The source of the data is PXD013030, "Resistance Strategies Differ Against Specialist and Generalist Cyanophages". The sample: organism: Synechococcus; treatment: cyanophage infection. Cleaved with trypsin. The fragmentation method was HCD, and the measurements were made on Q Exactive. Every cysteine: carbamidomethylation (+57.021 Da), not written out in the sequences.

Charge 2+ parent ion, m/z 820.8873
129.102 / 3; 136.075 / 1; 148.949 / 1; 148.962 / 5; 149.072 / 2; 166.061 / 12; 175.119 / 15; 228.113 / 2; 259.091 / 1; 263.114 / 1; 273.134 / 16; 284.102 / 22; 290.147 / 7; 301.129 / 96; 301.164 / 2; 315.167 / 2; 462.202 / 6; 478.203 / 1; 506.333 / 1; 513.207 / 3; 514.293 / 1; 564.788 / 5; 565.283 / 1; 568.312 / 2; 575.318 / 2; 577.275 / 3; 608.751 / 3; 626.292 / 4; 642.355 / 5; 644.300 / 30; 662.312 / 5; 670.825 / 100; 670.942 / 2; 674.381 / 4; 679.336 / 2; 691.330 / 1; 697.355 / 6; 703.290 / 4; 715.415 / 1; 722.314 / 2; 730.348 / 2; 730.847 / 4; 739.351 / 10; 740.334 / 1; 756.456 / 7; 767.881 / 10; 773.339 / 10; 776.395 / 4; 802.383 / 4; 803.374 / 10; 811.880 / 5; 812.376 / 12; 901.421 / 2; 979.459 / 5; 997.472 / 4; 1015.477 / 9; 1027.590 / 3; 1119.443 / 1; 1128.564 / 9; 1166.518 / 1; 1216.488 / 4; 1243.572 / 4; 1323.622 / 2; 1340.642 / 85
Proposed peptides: {"YHPDINKEPGAEDR": "confident, 99%"}
Modified residues: none
Elemental formula: C70H105N21O25
Monoisotopic mass: 1639.7590 Da
Mass error: +0.6 ppm
Intensity explained: 76%
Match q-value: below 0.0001
Measured neutral mass: 1639.760 Da
Stretches of unproven order: P3-D4, P9-E12
Peak annotations: 136.08 imm Y, 175.12 y(1), 273.13 a(2), 290.15 y(2), 301.13 b(2), 513.21 b(4), 564.79 y(10)²⁺, 568.31 PDINK internal, 626.29 b(5), 644.30 y(6), 662.31 y(12)-NH3²⁺, 670.83 y(12)²⁺, 697.36 PDINKE internal, 730.35 y(13)-H2O²⁺, 730.85 y(13)-NH3²⁺, 739.35 y(13)²⁺, 740.33 b(6), 773.34 y(7), 811.88 precursor-H2O²⁺, 812.38 precursor-NH3²⁺, 979.46 b(8)-H2O, 997.47 b(8), 1015.48 y(9), 1128.56 y(10), 1323.62 y(12)-NH3, 1340.64 y(12)